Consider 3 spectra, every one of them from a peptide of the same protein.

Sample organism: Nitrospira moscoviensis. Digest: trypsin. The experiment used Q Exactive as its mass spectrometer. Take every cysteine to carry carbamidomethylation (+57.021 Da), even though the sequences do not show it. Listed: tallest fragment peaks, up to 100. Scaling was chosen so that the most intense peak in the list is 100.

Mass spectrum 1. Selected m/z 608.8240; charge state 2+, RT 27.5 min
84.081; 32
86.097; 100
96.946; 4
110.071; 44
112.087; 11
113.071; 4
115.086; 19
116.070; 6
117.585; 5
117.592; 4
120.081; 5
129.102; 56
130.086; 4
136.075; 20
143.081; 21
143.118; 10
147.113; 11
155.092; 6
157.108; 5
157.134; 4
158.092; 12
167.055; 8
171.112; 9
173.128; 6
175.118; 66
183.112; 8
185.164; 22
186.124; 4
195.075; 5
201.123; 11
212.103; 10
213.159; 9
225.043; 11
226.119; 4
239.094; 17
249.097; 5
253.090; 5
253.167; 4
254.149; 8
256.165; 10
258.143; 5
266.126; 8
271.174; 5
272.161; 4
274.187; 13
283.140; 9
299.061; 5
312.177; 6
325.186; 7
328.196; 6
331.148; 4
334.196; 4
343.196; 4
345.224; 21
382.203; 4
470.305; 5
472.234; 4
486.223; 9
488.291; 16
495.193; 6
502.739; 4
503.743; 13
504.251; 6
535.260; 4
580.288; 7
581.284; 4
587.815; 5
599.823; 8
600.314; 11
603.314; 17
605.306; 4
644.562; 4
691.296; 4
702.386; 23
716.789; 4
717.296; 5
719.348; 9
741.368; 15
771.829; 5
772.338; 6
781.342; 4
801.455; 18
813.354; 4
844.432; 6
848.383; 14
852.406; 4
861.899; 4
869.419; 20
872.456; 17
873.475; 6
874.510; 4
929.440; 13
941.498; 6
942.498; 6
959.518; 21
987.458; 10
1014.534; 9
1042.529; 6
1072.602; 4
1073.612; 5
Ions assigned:
86.097: immonium L/I
175.118: y1+
185.164: a2+
345.224: y3+
848.383: y7+
929.440: b8+
158.092: y1-NH3+
112.087: immonium R-NH3
600.314: precursor-NH3++
987.458: y8-NH3+
213.159: b2+
719.348: y6+
1014.534: a9+
599.823: precursor-H2O++
328.196: y3-NH3+
1042.529: b9+
157.108: y1-H2O+
271.174: y2-NH3+
605.306: y5+
Peptide: VLRENMEGLR
Match probability: 99%
Probably mixed in: AALSAVVDNAKR (2+), giving b2+ 143.081, b3+ 256.165, b4+ 343.196, y4+ 488.291, y5+ 603.314, y6+ 702.386, y7+ 801.455, y9+ 959.518, y10+ 1072.602

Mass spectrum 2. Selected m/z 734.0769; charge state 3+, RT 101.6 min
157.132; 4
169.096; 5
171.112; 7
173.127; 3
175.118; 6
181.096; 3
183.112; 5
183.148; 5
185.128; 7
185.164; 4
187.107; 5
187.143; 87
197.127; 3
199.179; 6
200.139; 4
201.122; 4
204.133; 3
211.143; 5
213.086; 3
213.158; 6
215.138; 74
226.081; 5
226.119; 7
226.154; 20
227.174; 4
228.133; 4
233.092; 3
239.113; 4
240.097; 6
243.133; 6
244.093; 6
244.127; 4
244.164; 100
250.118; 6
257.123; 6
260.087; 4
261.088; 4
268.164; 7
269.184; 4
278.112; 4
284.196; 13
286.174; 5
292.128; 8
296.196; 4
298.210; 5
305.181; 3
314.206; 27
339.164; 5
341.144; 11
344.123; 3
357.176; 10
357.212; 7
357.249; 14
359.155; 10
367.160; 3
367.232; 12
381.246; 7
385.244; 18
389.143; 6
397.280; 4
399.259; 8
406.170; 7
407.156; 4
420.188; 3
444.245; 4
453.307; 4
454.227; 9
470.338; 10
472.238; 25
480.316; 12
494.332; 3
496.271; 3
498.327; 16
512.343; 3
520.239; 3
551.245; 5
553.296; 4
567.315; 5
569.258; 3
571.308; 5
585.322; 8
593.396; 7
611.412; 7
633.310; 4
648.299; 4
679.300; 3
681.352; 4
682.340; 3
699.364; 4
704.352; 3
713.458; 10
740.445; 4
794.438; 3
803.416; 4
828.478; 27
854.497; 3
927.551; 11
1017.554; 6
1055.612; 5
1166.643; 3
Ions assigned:
244.164: y2+
187.143: a2+
215.138: b2+
314.206: b3+
828.478: y8+
226.154: y2-H2O+
385.244: b4+
498.327: b5+
357.249: y3+
284.196: internal LVA
480.316: b5-H2O+
367.232: b4-H2O+
927.551: y9+
357.176: internal LEN
713.458: y7+
359.155: internal VDGS
470.338: y4+
292.128: internal YQ
171.112: internal VA
185.128: internal AL
357.212: internal GSVL
406.170: internal NYQ
593.396: b6-H2O+
226.119: internal GSV-H2O
611.412: b6+
244.093: internal EN
257.123: internal QQ
243.133: internal LE
250.118: internal NY-CO
389.143: internal ENY-H2O
199.179: internal LL-CO
213.158: internal LV
1017.554: b9+
211.143: internal IP
339.164: internal LEN-H2O
1055.612: y10+
183.148: internal IP-CO
298.210: internal ALL
169.096: internal SV-H2O
226.081: internal EN-H2O
187.107: internal SV
244.127: internal GSV
228.133: internal QV
453.307: y4-NH3+
157.132: internal AL-CO
296.196: b3-H2O+
278.112: internal NY
200.139: internal QV-CO
227.174: internal LL
740.445: b7+
397.280: internal LVAL
407.156: internal ENY
185.164: internal LV-CO
260.087: internal DGS
520.239: internal LENY
197.127: b2-H2O+
854.497: b8+
1166.643: y11-NH3+
420.188: internal YQQ
Peptide: TLVALLENYQQVDGSVLIPK
Match probability: 99%

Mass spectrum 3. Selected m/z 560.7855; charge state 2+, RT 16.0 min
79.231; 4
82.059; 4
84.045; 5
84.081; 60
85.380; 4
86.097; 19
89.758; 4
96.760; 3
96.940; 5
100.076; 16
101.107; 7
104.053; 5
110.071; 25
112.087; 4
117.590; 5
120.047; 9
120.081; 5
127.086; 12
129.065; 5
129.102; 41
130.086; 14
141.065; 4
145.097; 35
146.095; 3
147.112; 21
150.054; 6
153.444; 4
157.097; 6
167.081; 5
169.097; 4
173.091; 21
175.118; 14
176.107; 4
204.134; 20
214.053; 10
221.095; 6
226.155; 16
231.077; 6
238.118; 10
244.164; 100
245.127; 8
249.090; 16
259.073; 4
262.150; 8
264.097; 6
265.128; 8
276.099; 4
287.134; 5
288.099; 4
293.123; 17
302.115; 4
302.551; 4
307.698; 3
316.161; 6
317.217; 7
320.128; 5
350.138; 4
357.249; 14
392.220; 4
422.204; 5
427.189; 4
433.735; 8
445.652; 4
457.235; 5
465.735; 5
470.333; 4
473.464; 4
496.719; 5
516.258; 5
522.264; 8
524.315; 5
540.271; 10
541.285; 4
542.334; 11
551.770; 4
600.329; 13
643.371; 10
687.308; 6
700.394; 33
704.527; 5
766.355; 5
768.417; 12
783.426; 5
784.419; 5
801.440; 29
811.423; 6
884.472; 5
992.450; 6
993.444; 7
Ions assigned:
244.164: y2+
84.081: immonium K-NH3
129.102: y1-H2O+
145.097: a2+
700.394: y7+
801.440: y8+
173.091: b2+
147.112: y1+
86.097: immonium L/I
226.155: y2-H2O+
130.086: y1-NH3+
357.249: y3+
542.334: y5+
643.371: y6+
101.107: immonium K
465.735: y9-H2O++
104.053: immonium M
783.426: y8-H2O+
320.128: b3+
516.258: y10-H2O++
287.134: internal TGQ
84.045: immonium Q-NH3
784.419: y8-NH3+
392.220: y8-H2O++
302.115: b3-H2O+
350.138: internal TM[Oxidation]T
Peptide: ATM[Oxidation]TGTGQLPK
Match probability: 99%

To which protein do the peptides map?
Serine--tRNA ligase (serS, A0A0K2GAW0).

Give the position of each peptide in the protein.
VLRENMEGLR (6-15), ATMTGTGQLPK (202-212), TLVALLENYQQVDGSVLIPK (394-413).

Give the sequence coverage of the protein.
Covered residues: 41/428 (10%).